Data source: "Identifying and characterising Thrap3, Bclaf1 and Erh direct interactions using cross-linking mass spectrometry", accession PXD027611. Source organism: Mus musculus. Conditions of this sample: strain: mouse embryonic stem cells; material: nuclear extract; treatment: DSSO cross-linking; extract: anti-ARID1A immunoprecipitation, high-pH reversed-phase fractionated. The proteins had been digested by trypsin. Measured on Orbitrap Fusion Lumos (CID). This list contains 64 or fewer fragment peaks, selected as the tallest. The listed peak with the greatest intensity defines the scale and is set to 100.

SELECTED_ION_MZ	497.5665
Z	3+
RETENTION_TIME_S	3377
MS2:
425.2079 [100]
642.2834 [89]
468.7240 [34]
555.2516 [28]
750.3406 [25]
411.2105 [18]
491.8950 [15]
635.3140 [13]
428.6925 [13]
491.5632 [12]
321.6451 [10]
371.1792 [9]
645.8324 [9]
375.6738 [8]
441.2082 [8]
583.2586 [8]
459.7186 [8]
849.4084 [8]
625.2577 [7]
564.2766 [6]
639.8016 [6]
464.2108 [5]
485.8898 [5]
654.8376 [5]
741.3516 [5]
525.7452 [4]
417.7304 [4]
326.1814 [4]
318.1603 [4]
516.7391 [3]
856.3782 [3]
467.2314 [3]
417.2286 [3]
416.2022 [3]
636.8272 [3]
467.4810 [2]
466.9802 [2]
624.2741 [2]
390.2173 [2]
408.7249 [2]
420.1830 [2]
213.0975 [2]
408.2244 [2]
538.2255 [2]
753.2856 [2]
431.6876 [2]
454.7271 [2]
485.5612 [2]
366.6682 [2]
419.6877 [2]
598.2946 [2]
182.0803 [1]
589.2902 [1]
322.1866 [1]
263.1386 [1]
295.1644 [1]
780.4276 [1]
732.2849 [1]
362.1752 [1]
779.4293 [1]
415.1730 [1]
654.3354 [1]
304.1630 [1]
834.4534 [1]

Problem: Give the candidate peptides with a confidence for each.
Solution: THDPLADVSNDLGH [99%]

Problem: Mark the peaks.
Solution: y2 (213.0975), b6^2 (318.1603), y6^2 (321.6451), y3 (326.1814), y7-18^2 (362.1752), b7-18^2 (366.6682), y7^2 (371.1792), b7^2 (375.6738), b8-18^2 (416.2022), y8-18^2 (419.6877), y8-17^2 (420.1830), b8^2 (425.2079), y8^2 (428.6925), y4 (441.2082), b9-18^2 (459.7186), y9^2 (464.2108), b9^2 (468.7240), parent-18^3 (491.5632), parent-17^3 (491.8950), b10-18^2 (516.7391), b10^2 (525.7452), y5-17 (538.2255), y5 (555.2516), b5 (564.2766), b11^2 (583.2586), y6-18 (624.2741), y6-17 (625.2577), b6 (635.3140), b12^2 (639.8016), y6 (642.2834), y7 (741.3516), b7 (750.3406), b8 (849.4084), y8 (856.3782)

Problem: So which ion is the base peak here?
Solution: The ion b8^2 accounts for m/z 425.2079: the first 8 residues (THDPLADV), charge 2+.